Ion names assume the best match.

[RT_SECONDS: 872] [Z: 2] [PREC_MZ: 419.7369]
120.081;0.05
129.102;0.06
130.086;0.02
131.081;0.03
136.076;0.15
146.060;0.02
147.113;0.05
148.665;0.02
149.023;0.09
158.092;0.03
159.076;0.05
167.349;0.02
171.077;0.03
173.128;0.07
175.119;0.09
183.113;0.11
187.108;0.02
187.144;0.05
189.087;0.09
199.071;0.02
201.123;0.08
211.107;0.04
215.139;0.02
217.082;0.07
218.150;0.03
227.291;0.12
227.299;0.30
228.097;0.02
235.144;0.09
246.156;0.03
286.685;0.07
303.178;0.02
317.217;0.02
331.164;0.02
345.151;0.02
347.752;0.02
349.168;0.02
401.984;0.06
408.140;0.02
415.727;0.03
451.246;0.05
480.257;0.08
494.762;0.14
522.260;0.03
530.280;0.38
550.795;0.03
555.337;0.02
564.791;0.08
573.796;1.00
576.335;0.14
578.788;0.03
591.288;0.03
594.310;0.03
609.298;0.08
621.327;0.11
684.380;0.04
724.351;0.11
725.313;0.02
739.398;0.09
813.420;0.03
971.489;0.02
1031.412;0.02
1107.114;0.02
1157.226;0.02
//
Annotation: 147.113 y1, 218.150 y2, 317.217 y3, 201.123 b2, 522.260 b5, 621.327 b6, 129.102 y1-H2O, 130.086 y1-NH3, 183.113 b2-H2O, 173.128 a2, 120.081 immonium F
Interpretation: TVSSFVAK, very low

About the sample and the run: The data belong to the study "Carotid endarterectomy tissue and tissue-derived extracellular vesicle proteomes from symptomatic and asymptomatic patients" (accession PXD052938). The sample is from Homo sapiens. The digestion used trypsin. These are HCD spectra acquired on Orbitrap Exploris 480.